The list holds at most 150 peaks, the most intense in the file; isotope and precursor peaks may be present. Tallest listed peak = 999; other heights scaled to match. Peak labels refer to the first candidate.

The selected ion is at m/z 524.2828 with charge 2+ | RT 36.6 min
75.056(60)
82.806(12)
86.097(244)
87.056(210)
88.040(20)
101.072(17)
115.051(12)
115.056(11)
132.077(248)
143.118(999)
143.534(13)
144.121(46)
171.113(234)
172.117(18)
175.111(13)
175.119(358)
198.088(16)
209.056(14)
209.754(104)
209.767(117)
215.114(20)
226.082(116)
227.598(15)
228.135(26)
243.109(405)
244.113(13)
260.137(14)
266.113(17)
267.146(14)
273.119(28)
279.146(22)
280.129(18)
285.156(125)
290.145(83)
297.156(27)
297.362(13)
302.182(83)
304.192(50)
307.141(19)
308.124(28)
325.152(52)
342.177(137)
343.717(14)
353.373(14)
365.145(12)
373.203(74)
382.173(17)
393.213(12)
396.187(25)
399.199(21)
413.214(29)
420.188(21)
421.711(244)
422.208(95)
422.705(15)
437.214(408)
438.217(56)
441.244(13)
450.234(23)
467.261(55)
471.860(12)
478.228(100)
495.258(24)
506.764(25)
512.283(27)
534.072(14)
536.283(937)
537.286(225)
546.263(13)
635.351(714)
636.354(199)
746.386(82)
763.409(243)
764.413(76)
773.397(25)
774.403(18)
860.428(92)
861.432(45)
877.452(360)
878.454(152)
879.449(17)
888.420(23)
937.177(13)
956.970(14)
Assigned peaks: 175.119 (y1), 290.145 (y2), 437.214 (y3), 536.283 (y4), 635.351 (y5), 763.409 (y6), 877.452 (y7), 171.113 (b2), 285.156 (b3), 413.214 (b4), 512.283 (b5), 273.119 (y2-NH3), 420.188 (y3-NH3), 746.386 (y6-NH3), 373.203 (y6-H2O²⁺), 860.428 (y7-NH3), 267.146 (b3-H2O), 396.187 (b4-NH3), 495.258 (b5-NH3), 143.118 (a2), 215.114 (int(NQ-CO)), 228.135 (int(IN)), 243.109 (int(NQ)), 342.177 (int(NQV)), 441.244 (int(NQVV)), 86.097 (L/I immonium), 87.056 (N immonium), 88.040 (D immonium), 101.072 (Q immonium), 144.121 (a2+i), 172.117 (b2+i), 244.113 (int(NQ)+i), 438.217 (y3+i), 537.286 (y4+i), 636.354 (y5+i), 764.413 (y6+i), 861.432 (y7-NH3+i), 878.454 (y7+i), 879.449 (y7+2i)
Peptide matches: {"GINQVVFDR": "99%"}
PTMs: none
Theoretical neutral mass: 1046.5509 Da
Explained intensity: 78%
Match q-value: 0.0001
Protein's organism: Synechocystis sp.
Measured neutral mass: 1046.551 Da
Order taken from the database: G1-I2

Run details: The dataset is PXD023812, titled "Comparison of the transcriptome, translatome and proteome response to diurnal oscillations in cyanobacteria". The sample was sourced from Synechocystis sp. PCC 6803 substr. GT-I. Sample conditions: strain: PCC 6803 substrain GT-I; material: cells; medium: BG-11; setting: turbidostat photobioreactor, artificial day-night light regime, 7% CO2. Digested with trypsin. The peptide ions were fragmented by HCD; the mass spectrometer was Q Exactive HF.